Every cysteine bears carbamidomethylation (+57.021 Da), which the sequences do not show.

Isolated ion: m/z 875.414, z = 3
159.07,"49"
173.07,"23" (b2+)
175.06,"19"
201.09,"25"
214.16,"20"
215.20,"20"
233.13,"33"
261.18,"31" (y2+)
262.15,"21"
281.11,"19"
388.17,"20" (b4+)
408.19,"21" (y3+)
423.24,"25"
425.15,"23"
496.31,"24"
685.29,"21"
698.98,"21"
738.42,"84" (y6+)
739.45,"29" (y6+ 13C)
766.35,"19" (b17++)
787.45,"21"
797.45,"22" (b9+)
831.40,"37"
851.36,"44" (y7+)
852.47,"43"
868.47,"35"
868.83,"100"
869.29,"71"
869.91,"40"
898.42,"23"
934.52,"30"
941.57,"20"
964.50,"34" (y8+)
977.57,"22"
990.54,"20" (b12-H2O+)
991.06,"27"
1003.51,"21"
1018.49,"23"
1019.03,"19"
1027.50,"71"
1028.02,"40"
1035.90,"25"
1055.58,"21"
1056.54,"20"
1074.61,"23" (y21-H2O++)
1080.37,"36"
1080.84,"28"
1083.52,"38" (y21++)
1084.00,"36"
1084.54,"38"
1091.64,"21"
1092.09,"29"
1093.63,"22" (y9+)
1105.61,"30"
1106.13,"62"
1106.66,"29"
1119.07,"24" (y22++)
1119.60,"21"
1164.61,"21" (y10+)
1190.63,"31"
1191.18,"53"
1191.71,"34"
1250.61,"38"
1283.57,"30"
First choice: ATNTAGSGHPGGSFSMAEILGCLFNK
Estimated probability: 0.90
Runners-up: none in contention
Chemical formula: C112H174N32O37S2; Calculated mass: 2623.2159 Da; Bond coverage: 11 of 25; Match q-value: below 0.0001; Neutral mass: 2623.220 Da

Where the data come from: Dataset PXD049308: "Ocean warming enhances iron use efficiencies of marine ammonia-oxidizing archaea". The sample is from Nitrosopumilus maritimus SCM1. Recorded for this sample: strain: SCM1; material: whole cells; medium: trace metal clean medium with 1 mM ammonia. Protein digestion was performed with trypsin. The data come from Orbitrap Fusion. Fragment masses are of low resolution, good to about 0.5 m/z.